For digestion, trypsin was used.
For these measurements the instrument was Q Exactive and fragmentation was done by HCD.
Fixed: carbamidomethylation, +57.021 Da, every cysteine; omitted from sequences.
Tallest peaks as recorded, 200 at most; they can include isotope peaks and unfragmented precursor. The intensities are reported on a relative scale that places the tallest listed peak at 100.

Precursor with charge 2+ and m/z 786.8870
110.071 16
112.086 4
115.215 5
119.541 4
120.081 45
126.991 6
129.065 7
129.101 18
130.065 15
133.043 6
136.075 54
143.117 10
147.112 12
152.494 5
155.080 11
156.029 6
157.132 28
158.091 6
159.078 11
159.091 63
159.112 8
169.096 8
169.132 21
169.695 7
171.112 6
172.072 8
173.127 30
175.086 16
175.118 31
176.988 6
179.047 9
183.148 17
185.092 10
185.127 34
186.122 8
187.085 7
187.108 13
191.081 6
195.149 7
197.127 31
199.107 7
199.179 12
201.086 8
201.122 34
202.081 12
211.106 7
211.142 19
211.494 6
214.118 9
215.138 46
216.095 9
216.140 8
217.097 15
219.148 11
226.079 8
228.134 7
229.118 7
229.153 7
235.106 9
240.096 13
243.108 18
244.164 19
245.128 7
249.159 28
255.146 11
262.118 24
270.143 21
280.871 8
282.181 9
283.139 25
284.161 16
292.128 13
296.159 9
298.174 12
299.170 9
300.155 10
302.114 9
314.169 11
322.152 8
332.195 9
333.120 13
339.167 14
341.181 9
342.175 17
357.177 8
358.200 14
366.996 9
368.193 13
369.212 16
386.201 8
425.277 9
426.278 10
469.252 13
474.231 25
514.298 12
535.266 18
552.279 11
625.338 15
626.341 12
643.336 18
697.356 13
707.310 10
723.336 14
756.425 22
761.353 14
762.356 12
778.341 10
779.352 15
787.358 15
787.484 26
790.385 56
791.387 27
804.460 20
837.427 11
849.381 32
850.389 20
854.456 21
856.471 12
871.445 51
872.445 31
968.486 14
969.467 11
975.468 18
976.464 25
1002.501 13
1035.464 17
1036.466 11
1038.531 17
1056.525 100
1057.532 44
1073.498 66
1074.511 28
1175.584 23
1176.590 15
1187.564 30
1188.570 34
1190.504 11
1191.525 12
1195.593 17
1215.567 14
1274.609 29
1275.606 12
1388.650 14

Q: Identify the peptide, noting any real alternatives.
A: ALNSMGQDLERPLE [very strong, 99%]

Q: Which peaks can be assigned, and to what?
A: 112.086 -> immonium R-17; 157.132 -> a2; 185.127 -> b2; 299.170 -> b3; 333.120 -> NSM internal; 357.177 -> QDL internal; 358.200 -> y3; 368.193 -> b4-18; 386.201 -> b4; 514.298 -> y4; 625.338 -> y5-18; 626.341 -> y5-18 iso1; 643.336 -> y5; 756.425 -> y6; 871.445 -> y7; 872.445 -> y7 iso1; 1038.531 -> y9-18; 1056.525 -> y9; 1057.532 -> y9 iso1; 1187.564 -> y10; 1188.570 -> y10 iso1; 1215.567 -> b11; 1274.609 -> y11; 1275.606 -> y11 iso1; 1388.650 -> y12

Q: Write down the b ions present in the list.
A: b2, b3, b4 and b11.

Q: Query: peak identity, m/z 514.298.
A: What appears at m/z 514.298 is y4, namely the last 4 residues (RPLE), charge 1+.